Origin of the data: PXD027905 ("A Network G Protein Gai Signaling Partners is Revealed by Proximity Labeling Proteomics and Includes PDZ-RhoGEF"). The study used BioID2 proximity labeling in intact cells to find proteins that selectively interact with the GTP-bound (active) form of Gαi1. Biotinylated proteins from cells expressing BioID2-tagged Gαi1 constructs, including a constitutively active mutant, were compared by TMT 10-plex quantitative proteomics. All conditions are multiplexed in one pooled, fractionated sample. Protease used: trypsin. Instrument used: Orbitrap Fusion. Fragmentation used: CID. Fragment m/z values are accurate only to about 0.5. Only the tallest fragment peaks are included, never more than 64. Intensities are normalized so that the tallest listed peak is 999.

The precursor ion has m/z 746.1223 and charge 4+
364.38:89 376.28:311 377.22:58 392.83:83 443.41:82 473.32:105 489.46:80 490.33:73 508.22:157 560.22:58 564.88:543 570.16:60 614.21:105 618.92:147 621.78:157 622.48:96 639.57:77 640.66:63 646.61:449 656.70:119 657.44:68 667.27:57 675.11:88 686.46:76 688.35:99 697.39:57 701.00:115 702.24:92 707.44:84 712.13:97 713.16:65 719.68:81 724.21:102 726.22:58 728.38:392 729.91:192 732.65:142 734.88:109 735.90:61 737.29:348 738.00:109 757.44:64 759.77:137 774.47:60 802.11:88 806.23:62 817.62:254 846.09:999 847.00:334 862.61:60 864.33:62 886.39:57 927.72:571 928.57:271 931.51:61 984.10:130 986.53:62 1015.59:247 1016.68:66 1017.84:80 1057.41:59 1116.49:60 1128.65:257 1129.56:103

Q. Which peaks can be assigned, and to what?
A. 376.28 (y1 +K[TMT6plex]) | 364.38 (y4++ +DVH) | 392.83 (y5++ +G) | 443.41 (y6++ +T) | 686.46 (y10++) | 759.77 (y11++ +F) | 817.62 (y12++ +D) | 846.09 (y13++ +G) | 927.72 (y14++ +Y) | 618.92 (y14+++) | 984.10 (y15++ +L) | 656.70 (y15+++) | 757.44 (b5) | 886.39 (b6 +E) | 1015.59 (b7 +E) | 1128.65 (b8 +L) | 646.61 (b9++ +Y) | 732.65 (b11++ +GD) | 806.23 (b12++ +F) | 377.22 (y1 isotope) | 1016.68 (b7 isotope) | 1129.56 (b8 isotope)

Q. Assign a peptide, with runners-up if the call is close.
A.
- [TMT6plex]-VLAEDEELYGDFEDLETGDVHK[TMT6plex] (confidence 99%)

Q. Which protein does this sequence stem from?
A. Ribosome biogenesis protein BMS1 homolog (BMS1, Q14692), residues 772 to 793.

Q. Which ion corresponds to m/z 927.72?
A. m/z: 927.72 | Ion: y14++ | Description: the last 14 residues (YGDFEDLETGDVHK), charge 2+

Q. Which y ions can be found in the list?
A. y1, y4, y5, y6, y10, y11, y12, y13, y14 and y15.